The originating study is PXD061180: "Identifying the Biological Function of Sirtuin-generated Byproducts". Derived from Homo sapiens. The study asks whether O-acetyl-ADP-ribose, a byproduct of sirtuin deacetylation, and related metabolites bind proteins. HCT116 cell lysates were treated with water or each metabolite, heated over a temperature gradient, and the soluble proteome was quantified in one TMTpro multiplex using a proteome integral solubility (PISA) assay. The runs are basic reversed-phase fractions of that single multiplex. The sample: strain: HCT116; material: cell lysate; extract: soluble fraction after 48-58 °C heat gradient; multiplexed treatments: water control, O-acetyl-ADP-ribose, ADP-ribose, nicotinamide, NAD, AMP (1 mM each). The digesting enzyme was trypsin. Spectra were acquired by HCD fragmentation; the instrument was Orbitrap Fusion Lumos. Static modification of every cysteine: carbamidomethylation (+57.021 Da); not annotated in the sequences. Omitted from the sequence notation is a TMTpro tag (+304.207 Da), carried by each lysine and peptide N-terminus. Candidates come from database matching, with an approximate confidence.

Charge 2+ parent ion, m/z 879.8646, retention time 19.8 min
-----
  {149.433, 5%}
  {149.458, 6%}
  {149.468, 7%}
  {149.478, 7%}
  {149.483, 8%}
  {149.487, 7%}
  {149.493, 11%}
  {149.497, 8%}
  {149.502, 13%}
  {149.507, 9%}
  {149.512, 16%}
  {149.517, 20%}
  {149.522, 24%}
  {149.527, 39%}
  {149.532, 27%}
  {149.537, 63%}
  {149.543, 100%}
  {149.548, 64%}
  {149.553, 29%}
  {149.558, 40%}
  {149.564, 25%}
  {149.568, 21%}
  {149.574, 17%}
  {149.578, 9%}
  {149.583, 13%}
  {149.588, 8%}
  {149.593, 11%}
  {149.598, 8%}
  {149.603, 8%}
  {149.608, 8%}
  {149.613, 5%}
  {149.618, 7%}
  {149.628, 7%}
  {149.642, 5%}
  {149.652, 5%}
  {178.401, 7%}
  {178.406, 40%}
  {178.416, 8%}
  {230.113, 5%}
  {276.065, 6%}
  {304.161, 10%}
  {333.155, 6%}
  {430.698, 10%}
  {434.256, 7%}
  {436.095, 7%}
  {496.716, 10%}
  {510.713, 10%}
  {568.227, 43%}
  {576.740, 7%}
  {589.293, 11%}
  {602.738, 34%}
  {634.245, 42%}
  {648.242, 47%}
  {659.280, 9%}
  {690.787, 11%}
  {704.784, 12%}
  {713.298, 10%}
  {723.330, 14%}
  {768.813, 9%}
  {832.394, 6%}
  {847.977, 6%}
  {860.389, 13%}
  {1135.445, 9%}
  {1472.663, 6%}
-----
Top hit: ECEHCDCLQGF
Match confidence: very high, 99%
Chemical formula: C65[13C]7H108N18[15N]2O25S3
Mass error: +0.8 ppm
Intensity explained: 16%
Backbone bonds with an ion: 8 of 10
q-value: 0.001
Peptide ends: one end was not made by the enzyme
Order not shown by the fragments: C2-E3, G10-F11
Peak assignments: {"b7++": 648.242, "b6++": 568.227, "b3": 723.330, "b4": 860.389, "b8++": 704.784, "b5++": 510.713, "b9++": 768.813, "b6": 1135.445, "b1": 434.256, "a4": 832.394, "y3-H2O": 333.155}